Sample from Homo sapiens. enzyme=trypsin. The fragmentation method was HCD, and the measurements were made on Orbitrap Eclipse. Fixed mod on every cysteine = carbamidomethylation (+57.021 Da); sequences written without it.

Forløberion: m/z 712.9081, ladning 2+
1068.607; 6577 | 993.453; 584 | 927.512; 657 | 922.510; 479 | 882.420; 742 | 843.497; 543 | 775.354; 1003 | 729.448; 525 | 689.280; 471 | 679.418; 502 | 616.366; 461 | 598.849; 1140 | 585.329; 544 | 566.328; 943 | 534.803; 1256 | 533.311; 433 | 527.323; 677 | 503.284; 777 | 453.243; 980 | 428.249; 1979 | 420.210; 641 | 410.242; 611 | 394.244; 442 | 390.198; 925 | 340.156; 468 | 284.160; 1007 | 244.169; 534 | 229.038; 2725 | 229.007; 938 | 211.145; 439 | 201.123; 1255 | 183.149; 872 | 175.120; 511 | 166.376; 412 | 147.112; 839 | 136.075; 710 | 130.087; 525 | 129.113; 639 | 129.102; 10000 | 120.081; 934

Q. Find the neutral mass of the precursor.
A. A neutral mass of 1423.802 Da follows from (m/z − 1.00728) × 2.

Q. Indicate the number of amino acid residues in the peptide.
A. 12 residues in total.

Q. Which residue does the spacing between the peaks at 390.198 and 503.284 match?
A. Subtraction gives 113.086, which matches the residue mass of leucine or isoleucine (L/I) (113.084).

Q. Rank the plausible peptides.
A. DLKPQNLLINEK 99%

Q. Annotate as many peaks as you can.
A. [(129.102, "y1-H2O"), (130.087, "y1-NH3"), (147.112, "y1"), (201.123, "a2"), (390.198, "y3"), (453.243, "int. PQNL"), (503.284, "y4"), (534.803, "y9(2+)"), (566.328, "b10-H2O(2+)"), (598.849, "y10(2+)"), (616.366, "y5"), (679.418, "int. PQNLLI"), (729.448, "y6"), (843.497, "y7"), (1068.607, "y9")]

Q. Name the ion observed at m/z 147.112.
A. What appears at m/z 147.112 is y1, namely the last residue (K), charge 1+.

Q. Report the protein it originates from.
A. Cyclin-dependent kinase 17 (CDK17, Q00537), residues 313 to 324.

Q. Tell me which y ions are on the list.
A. y1, y3, y4, y5, y6, y7, y9 and y10.